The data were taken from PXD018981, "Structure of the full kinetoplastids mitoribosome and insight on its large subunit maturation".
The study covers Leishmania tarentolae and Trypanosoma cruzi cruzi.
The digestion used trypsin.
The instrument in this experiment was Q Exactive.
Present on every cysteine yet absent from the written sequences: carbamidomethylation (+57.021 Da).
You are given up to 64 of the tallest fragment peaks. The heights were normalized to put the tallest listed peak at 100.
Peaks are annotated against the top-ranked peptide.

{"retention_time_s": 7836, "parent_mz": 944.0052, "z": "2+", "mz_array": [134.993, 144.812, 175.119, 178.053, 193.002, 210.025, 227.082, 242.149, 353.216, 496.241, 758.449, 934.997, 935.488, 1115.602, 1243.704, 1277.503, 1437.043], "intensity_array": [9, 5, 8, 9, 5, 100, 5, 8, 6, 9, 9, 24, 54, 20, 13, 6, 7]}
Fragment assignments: 175.12 -> y1 +R; 758.45 -> y7; 1115.60 -> y10 +ELD; 1243.70 -> y11 +K; 242.15 -> b2 +QL; 496.24 -> b5-NH3; 935.00 -> parent-H2O 2+; 935.49 -> parent-NH3 2+
Peptide call: QLGVDMKELDQAALSIR
Reliability: good, 90%
Mods: none; Molecular formula: C80H139N23O27S; Precursor error: +1.4 ppm; Intensity explained: 49%; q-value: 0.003; Precursor neutral mass: 1885.996 Da